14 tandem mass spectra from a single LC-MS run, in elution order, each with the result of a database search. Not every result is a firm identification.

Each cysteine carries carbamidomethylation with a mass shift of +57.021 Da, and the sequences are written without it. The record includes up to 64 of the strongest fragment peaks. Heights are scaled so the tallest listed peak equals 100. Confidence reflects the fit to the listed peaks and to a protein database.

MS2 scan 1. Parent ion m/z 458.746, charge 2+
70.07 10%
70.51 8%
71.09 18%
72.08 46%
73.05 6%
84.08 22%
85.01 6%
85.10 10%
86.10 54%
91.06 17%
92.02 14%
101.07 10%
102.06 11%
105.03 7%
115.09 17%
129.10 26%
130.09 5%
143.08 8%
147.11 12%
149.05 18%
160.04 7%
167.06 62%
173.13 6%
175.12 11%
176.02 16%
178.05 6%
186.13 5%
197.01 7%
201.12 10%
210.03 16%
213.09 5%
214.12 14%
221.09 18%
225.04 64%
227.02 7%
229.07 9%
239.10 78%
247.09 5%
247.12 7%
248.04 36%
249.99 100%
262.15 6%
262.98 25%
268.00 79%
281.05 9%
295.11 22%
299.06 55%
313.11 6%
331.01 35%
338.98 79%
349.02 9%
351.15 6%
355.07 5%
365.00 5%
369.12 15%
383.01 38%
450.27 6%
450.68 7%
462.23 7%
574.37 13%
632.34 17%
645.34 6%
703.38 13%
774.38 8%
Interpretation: GGVAGIAESR (0.45) or GGVAGLAESR (0.45)
Observed mass: 915.477 Da
Ions assigned (top candidate):
72.08	immonium V
86.10	immonium L/I
102.06	immonium E
175.12	y1
186.13	a3
214.12	b3
262.15	y2
462.23	y4
632.34	y6
703.38	y7

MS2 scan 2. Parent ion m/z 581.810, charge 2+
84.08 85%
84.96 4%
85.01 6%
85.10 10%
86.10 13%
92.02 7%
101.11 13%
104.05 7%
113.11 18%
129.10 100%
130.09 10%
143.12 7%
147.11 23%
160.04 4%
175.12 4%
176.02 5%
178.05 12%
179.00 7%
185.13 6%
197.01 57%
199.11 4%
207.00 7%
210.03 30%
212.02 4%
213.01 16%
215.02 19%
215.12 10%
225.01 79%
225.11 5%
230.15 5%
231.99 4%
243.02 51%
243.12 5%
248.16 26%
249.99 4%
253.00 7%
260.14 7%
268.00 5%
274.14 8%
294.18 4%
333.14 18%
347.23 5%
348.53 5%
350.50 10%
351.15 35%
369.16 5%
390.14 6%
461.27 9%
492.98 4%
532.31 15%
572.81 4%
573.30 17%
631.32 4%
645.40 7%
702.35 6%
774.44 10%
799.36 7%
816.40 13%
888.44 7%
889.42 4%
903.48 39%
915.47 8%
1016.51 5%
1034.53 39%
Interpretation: KMEEIANVTK (0.99)
Intensity explained: 50%
Observed mass: 1161.605 Da
Ions assigned:
84.08	immonium K-NH3
86.10	immonium L/I
101.11	a1
104.05	immonium M
129.10	y1-H2O
130.09	y1-NH3
147.11	y1
230.15	y2-H2O
243.12	b2-NH3
248.16	y2
260.14	b2
347.23	y3
390.14	int. MEE
461.27	y4
532.31	y5
572.81	parent-H2O^2
573.30	parent-NH3^2
631.32	b5
645.40	y6
702.35	b6
774.44	y7
799.36	b7-NH3
816.40	b7
903.48	y8
915.47	b8
1016.51	b9
1034.53	y9

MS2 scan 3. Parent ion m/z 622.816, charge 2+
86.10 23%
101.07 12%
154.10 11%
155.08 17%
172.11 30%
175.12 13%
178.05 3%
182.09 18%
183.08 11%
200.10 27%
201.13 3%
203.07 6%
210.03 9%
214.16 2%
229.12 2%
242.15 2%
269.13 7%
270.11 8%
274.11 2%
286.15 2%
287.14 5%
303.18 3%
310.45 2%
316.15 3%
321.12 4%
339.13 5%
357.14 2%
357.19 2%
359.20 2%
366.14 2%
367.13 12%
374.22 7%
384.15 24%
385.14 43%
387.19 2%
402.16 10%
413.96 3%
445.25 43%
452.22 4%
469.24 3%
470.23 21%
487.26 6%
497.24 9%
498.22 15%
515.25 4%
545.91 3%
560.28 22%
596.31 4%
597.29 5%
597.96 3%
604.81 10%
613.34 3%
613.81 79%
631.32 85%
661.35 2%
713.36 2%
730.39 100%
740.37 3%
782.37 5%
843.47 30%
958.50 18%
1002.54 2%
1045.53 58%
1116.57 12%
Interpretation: QASDIVADAAQR (0.99)
Intensity explained: 85%
Observed mass: 1243.617 Da
Ions assigned:
86.10	immonium L/I
101.07	a1
172.11	a2
175.12	y1
182.09	b2-H2O
183.08	b2-NH3
200.10	b2
201.13	int. DI-CO
203.07	int. SD
229.12	int. DI
269.13	b3-H2O
270.11	b3-NH3
274.11	int. ASD
286.15	y2-NH3
287.14	b3
303.18	y2
316.15	int. SDI
357.19	y3-NH3
374.22	y3
384.15	b4-H2O
385.14	b4-NH3
387.19	int. ASDI
402.16	b4
445.25	y4
487.26	a5
497.24	b5-H2O
498.22	b5-NH3
515.25	b5
560.28	y5
596.31	b6-H2O
597.29	b6-NH3
613.81	parent-H2O^2
631.32	y6
713.36	y7-NH3
730.39	y7
782.37	b8-H2O
843.47	y8
958.50	y9
1045.53	y10
1116.57	y11

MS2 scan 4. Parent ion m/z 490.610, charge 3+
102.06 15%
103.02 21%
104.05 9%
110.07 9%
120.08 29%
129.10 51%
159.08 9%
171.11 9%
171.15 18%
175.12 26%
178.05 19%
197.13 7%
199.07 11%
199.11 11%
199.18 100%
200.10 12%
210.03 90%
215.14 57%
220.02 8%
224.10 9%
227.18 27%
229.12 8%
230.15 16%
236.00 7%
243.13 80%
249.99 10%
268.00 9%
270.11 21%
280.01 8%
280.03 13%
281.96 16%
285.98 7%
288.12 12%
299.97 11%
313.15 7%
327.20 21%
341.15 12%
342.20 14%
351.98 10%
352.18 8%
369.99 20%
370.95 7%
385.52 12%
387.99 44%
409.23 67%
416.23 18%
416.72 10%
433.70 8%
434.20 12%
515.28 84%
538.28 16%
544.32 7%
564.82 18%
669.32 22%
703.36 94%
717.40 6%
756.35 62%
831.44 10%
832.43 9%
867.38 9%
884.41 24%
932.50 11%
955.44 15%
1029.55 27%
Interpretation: LEVVPTKPMATQR (0.99)
Intensity explained: 33%
Observed mass: 1468.808 Da
Ions assigned:
102.06	immonium E
104.05	immonium M
175.12	y1
215.14	a2
243.13	b2
327.20	int. PTK
342.20	b3
352.18	y6^2
416.23	y7^2
515.28	y9^2
564.82	y10^2
703.36	y6
932.50	y8
1029.55	y9
Probably co-isolated: LIESAAQSMEPHR (3+), giving b2 227.18, y3 409.23, y4 538.28, y5 669.32, y6 756.35, y7 884.41, y8 955.44

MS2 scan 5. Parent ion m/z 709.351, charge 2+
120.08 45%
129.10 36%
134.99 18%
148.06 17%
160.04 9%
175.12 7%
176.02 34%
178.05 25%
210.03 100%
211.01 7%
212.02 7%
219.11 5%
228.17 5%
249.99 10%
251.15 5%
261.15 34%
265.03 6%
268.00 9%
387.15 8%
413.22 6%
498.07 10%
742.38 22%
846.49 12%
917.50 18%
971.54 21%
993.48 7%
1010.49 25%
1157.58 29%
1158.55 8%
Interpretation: KNSTPVDPNGFLE (0.90)
Intensity explained: 29%
Observed mass: 1416.687 Da
Ions assigned:
120.08	immonium F
148.06	y1
261.15	y2
413.22	b4-H2O
742.38	b7
993.48	b10-NH3
1010.49	b10

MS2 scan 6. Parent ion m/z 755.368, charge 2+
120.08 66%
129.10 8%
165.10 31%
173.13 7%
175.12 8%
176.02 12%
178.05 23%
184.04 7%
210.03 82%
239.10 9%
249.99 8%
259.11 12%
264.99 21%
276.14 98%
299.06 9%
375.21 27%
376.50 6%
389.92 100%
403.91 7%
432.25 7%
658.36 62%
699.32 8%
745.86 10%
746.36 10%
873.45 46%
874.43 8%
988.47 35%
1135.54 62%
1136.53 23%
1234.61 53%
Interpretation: FQVFDSQPEVASR (0.99)
Intensity explained: 55%
Observed mass: 1508.721 Da
Ions assigned:
120.08	immonium F
175.12	y1
259.11	b2-NH3
276.14	b2
375.21	b3
658.36	y6
746.36	parent-H2O^2
873.45	y8
988.47	y9
1135.54	y10
1234.61	y11

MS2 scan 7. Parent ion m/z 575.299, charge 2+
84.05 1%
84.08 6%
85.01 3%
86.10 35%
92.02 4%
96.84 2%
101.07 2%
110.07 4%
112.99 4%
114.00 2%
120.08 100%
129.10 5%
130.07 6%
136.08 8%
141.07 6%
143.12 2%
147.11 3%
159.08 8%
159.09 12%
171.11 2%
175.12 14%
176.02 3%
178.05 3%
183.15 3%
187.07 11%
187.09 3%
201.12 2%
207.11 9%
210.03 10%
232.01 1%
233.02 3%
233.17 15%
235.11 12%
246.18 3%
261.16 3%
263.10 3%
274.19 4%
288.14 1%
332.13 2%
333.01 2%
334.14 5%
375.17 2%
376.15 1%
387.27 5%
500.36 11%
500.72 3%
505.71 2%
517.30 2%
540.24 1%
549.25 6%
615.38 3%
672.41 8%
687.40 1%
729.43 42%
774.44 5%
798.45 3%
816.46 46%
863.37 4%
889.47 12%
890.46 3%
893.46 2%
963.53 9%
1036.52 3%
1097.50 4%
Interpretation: ADFSGGDLIVR (0.99)
Intensity explained: 64%
Observed mass: 1148.583 Da
Ions assigned:
86.10	immonium L/I
120.08	immonium F
159.08	a2
175.12	y1
187.07	b2
207.11	int. FS-CO
235.11	int. FS
263.10	int. DF
274.19	y2
334.14	b3
387.27	y3
500.36	y4
615.38	y5
672.41	y6
729.43	y7
798.45	y8-H2O
816.46	y8
963.53	y9

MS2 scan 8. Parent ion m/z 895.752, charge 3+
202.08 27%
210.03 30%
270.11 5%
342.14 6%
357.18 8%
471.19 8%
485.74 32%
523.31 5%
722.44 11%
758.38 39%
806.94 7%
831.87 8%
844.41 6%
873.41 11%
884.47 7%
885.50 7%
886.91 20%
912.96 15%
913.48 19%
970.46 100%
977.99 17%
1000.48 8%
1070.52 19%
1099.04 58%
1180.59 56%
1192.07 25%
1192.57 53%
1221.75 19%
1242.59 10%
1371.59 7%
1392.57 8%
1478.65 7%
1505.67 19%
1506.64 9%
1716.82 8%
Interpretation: SNTGEGGEEPDRYLPLPDGSVNPER (0.90)
Intensity explained: 72%
Observed mass: 2684.234 Da
Ions assigned:
202.08	b2
270.11	int. PDG
342.14	b4-H2O
471.19	b5-H2O
485.74	y9^2
758.38	y7
806.94	y14^2
873.41	y8
912.96	y16^2
970.46	y9
1070.52	y19^2
1099.04	y20^2
1180.59	y11
1192.07	y22^2
1192.57	y22^2 iso1
1242.59	y23^2
1392.57	b13
1505.67	b14

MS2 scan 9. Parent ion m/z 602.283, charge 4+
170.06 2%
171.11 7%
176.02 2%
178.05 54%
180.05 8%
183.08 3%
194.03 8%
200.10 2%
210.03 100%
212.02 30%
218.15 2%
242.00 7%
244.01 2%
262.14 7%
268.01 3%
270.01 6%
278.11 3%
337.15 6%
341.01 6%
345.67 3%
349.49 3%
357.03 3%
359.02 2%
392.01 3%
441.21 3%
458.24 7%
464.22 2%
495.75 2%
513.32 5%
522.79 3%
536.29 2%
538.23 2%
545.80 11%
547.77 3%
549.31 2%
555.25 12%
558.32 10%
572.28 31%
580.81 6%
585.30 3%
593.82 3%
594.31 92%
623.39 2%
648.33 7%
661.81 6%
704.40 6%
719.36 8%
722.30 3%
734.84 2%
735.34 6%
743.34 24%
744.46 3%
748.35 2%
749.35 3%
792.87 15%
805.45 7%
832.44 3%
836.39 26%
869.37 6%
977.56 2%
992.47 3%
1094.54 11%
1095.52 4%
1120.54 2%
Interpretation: KASGNNYSVYNNPKFEEAMDK (0.99)
Intensity explained: 26%
Observed mass: 2405.103 Da
Ions assigned:
262.14	y2
441.21	b5-NH3
458.24	b5
464.22	y4
547.77	y9^2
555.25	b6-NH3
572.28	b6
661.81	y11^2
722.30	y6
734.84	y12-NH3^2
735.34	b7
743.34	y12^2
792.87	y13^2
836.39	y14^2
869.37	y7
1094.54	y9

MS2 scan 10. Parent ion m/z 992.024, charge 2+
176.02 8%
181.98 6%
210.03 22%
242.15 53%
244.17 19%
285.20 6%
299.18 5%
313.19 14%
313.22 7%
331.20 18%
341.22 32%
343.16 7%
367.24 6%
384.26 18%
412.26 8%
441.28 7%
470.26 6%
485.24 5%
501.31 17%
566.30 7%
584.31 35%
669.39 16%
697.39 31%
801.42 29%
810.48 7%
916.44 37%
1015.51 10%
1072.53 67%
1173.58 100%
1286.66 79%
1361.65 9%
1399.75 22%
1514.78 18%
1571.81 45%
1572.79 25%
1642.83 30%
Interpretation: AGIVAGDIITGVDGQDVASPK (0.99)
Intensity explained: 88%
Observed mass: 1982.033 Da
Ions assigned:
242.15	b3
244.17	y2
313.19	y3-H2O
313.22	a4
331.20	y3
341.22	b4
343.16	int. QDV
384.26	a5
412.26	b5
501.31	y5
566.30	b7-H2O
584.31	b7
669.39	a8
697.39	b8
801.42	y8
810.48	b9
916.44	y9
1015.51	y10
1072.53	y11
1173.58	y12
1286.66	y13
1399.75	y14
1514.78	y15
1571.81	y16
1642.83	y17

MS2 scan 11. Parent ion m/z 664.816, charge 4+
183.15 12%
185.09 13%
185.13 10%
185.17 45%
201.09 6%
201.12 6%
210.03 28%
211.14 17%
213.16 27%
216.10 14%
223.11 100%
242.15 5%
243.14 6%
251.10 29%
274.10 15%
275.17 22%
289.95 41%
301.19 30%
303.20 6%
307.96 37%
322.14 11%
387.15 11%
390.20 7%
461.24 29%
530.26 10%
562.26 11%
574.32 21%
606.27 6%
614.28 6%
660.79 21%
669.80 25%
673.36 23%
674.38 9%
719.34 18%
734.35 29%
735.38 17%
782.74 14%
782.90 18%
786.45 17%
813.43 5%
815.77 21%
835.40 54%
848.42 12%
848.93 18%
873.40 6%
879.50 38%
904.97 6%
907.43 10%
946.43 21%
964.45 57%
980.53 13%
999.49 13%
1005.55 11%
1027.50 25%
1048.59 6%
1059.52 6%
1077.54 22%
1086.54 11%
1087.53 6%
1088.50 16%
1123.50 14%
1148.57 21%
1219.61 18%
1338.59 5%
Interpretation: SYAGKIDGDSESQVAAIETCIADGAK (0.99)
Intensity explained: 51%
Observed mass: 2655.235 Da
Ions assigned:
185.13	int. AI
201.12	y2-NH3
216.10	int. SQ
223.11	a2
242.15	int. VAA
243.14	int. IE
251.10	b2
275.17	y3
322.14	b3
390.20	y4
461.24	y5
530.26	y10-H2O^2
562.26	b11^2
574.32	y6
660.79	b13-H2O^2
669.80	b13^2
719.34	b14^2
734.35	y7
735.38	b7
835.40	y8
907.43	b9
946.43	y9-H2O
964.45	y9
1059.52	y10-H2O
1077.54	y10
1123.50	b11
1148.57	y11
1219.61	y12
1338.59	b13

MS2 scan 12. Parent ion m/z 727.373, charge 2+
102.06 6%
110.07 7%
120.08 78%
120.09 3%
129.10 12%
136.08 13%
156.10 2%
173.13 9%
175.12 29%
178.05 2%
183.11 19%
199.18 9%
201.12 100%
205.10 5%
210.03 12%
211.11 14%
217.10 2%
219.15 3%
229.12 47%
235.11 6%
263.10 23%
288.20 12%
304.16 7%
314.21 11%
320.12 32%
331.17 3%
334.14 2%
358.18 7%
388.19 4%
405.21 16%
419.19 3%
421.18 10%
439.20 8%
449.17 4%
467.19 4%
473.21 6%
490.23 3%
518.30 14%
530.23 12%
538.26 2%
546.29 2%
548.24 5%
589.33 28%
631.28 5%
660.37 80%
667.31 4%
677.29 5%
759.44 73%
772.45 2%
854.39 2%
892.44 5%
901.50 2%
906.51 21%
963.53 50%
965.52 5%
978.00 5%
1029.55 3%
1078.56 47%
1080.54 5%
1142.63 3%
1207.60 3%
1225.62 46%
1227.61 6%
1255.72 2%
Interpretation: EVFDGFVAAITER (0.99)
Intensity explained: 79%
Observed mass: 1452.731 Da
Ions assigned:
102.06	a1
120.08	immonium F
175.12	y1
201.12	a2
205.10	int. GF
211.11	b2-H2O
229.12	b2
235.11	int. FD-CO
263.10	int. FD
304.16	y2
320.12	int. FDG
358.18	b3-H2O
388.19	y3-NH3
405.21	y3
419.19	int. VFDG
467.19	int. FDGF
473.21	b4-H2O
518.30	y4
530.23	b5-H2O
548.24	b5
589.33	y5
660.37	y6
677.29	b6-H2O
759.44	y7
906.51	y8
963.53	y9
1078.56	y10
1225.62	y11

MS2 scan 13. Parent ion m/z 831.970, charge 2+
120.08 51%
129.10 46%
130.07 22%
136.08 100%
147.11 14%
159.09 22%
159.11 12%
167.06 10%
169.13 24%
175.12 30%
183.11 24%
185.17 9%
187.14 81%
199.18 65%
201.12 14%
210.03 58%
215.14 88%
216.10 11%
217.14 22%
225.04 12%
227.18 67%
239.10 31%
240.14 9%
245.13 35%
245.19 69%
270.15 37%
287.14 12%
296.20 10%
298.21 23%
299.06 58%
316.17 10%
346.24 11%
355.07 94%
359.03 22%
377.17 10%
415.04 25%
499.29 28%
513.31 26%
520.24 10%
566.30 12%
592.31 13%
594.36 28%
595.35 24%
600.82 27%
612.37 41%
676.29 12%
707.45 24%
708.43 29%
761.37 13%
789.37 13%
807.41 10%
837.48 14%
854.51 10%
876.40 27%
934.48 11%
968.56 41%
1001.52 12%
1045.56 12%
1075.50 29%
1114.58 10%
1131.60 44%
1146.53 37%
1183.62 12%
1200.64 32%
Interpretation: LLANTVIENYSVTLI (0.99)
Intensity explained: 37%
Observed mass: 1661.925 Da
Ions assigned:
136.08	immonium Y
199.18	a2
227.18	b2
245.19	y2
287.14	int. ANT
298.21	b3
346.24	y3
513.31	b5
520.24	int. IENY
594.36	b6-H2O
595.35	b6-NH3
612.37	b6
707.45	b7-H2O
708.43	b7-NH3
837.48	b8-NH3
854.51	b8
968.56	b9
1114.58	b10-NH3
1131.60	b10
1200.64	b11-H2O

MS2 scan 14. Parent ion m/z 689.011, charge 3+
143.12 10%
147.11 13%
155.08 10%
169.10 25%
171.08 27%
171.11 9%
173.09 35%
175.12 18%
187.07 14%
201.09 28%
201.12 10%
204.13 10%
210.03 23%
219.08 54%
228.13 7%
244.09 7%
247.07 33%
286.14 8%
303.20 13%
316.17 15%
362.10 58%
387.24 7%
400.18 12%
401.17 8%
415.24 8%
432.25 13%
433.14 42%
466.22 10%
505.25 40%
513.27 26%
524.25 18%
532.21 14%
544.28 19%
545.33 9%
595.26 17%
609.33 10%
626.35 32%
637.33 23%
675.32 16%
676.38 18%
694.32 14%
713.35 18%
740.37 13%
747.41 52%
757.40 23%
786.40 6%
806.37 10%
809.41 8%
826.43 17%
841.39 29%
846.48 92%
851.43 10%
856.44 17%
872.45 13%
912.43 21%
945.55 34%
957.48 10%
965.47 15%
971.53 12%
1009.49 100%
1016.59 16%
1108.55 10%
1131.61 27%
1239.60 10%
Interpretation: AEPSTNLLMVPAFVEMMGK (0.99)
Intensity explained: 39%
Observed mass: 2064.011 Da
Ions assigned:
147.11	y1
173.09	a2
201.09	b2
204.13	y2
286.14	int. PST
316.17	int. PAF
400.18	int. PSTN
415.24	int. VPAF
466.22	y4
505.25	y9^2
513.27	int. PSTNL
544.28	int. PAFVE
595.26	y5
626.35	int. PSTNLL
675.32	int. PAFVEM
694.32	y6
713.35	b7
809.41	b8-NH3
826.43	b8
841.39	y7
912.43	y8
957.48	b9
1009.49	y9
1108.55	y10
1239.60	y11

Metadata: For digestion, trypsin was used. Spectra from Q Exactive.